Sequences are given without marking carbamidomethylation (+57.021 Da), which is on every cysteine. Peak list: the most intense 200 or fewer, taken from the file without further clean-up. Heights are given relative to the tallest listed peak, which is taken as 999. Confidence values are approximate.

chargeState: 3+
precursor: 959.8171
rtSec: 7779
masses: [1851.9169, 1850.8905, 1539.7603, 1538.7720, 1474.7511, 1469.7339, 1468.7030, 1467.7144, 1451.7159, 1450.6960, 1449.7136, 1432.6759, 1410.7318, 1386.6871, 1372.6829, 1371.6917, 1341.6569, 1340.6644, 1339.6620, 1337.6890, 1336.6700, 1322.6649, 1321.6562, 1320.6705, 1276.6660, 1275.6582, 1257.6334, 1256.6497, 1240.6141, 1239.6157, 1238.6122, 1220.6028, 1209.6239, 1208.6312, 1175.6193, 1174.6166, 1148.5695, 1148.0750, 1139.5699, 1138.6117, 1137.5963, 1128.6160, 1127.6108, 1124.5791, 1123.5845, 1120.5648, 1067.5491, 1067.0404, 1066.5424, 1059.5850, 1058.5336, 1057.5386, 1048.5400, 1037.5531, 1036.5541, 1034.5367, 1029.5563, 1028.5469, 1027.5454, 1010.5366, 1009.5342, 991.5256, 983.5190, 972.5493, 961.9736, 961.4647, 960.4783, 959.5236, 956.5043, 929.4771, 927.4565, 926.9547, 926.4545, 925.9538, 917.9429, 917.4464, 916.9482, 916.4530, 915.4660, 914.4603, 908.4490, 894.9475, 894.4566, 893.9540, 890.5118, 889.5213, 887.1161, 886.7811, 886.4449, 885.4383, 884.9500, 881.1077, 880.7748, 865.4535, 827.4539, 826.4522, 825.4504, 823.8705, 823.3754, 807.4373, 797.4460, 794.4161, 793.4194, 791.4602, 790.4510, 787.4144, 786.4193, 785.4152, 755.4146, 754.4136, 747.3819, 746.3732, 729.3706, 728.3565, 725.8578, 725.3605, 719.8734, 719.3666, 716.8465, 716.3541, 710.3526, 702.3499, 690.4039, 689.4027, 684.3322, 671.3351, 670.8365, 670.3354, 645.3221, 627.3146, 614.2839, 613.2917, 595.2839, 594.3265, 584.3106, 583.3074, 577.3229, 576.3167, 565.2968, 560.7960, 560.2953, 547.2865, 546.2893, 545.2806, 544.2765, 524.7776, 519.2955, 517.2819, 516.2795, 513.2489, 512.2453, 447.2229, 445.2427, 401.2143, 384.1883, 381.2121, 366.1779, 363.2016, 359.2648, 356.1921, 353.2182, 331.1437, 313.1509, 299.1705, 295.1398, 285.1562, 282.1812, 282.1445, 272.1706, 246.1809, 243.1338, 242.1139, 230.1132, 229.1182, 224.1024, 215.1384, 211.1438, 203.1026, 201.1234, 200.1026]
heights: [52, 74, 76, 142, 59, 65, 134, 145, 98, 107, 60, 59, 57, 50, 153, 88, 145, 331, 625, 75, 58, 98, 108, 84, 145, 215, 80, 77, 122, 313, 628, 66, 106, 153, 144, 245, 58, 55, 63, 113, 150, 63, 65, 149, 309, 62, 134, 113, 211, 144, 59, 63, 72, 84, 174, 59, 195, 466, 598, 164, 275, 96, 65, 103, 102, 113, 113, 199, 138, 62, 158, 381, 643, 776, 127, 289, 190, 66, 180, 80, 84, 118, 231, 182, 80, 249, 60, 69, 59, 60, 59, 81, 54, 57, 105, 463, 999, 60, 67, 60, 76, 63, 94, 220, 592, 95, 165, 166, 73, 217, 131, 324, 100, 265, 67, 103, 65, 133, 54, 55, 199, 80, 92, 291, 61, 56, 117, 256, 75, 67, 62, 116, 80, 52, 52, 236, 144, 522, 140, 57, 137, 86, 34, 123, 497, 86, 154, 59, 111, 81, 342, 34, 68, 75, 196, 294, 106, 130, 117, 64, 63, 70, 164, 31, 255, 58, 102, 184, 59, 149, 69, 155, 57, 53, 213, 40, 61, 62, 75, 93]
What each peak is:
246.1809,y2
359.2648,y3
519.2955,y4
576.3167,y5
689.4027,y6
790.4510,y7
889.5213,y8
1036.5541,y9
1123.5845,y10
1238.6122,y11
1339.6620,y12
670.3354,y12++
1467.7144,y13
1850.8905,y18
925.9538,y18++
961.4647,y19++
1066.5424,y21++
1148.0750,y22++
203.1026,b2
583.3074,b6
746.3732,b7
956.5043,b9
1027.5454,b10
1410.7318,b15
1538.7720,b16
972.5493,y9-CH4SO
1059.5850,y10-CH4SO
1174.6166,y11-CH4SO
1220.6028,y11-H2O
1275.6582,y12-CH4SO
1449.7136,y13-H2O
1450.6960,y13-NH3
725.3605,y13-H2O++
1474.7511,y14-CH4SO
893.9540,y18-CH4SO++
916.9482,y18-H2O++
917.4464,y18-NH3++
929.4771,y19-CH4SO++
1034.5367,y21-CH4SO++
1057.5386,y21-H2O++
1139.5699,y22-NH3++
282.1445,b3-H2O
565.2968,b6-H2O
728.3565,b7-H2O
1009.5342,b10-H2O
200.1026,internal AQ
201.1234,internal VT
211.1438,internal PL
215.1384,internal TL
224.1024,internal PGS-H2O
230.1132,internal QT
242.1139,internal PGS
282.1812,internal PLA
313.1509,internal APGS
331.1437,internal LGC
381.2121,internal PPSV
384.1883,internal PGSAA
445.2427,internal YPLA
447.2229,internal PSVY
512.2453,internal PGSAAQ
544.2765,internal PPSVY
513.2489,internal PGSAAQ M+1
545.2806,internal PPSVY M+1
577.3229,y5 M+1
584.3106,b6 M+1
670.8365,y12++ M+1
671.3351,y12++ M+2
690.4039,y6 M+1
725.8578,y13-H2O++ M+1
747.3819,b7 M+1
791.4602,y7 M+1
894.4566,y18-CH4SO++ M+1
917.9429,y18-NH3++ M+1
926.4545,y18++ M+1
926.9547,y18++ M+2
927.4565,y18++ M+3
961.9736,y19++ M+1
1010.5366,b10-H2O M+1
1028.5469,b10 M+1
1029.5563,b10 M+2
1037.5531,y9 M+1
1067.0404,y21++ M+1
1067.5491,y21++ M+2
1124.5791,y10 M+1
1148.5695,y22++ M+1
1175.6193,y11-CH4SO M+1
1239.6157,y11 M+1
1240.6141,y11 M+2
1276.6660,y12-CH4SO M+1
1340.6644,y12 M+1
1341.6569,y12 M+2
Peptide call: TTPPSVYPLAPGSAAQTN[+0.9840]SM[+15.9949]VTLGCLVK
Assignment confidence: confident
Close rivals: none
Elemental formula: C125H205N31O42S2 | Theoretical neutral mass: 2876.4300 Da | Error: -0.2 ppm | Share of listed intensity explained: 66% | Cleavages seen: 17 of 27 | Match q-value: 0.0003 | Residues the ladder does not order: P3-V6, P8-L9, P11-A15, V27-K28

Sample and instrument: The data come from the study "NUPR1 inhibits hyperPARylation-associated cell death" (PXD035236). Taxon: Homo sapiens. The sample: strain: MiaPaCa-2; material: cell lysate immunoprecipitate; genotype: Flag-NUPR1 overexpression; treatment: glucose starvation; time: 24 h; extract: anti-Flag immunoprecipitation. For digestion, trypsin was used. How were the spectra acquired? On Q Exactive Plus, using HCD.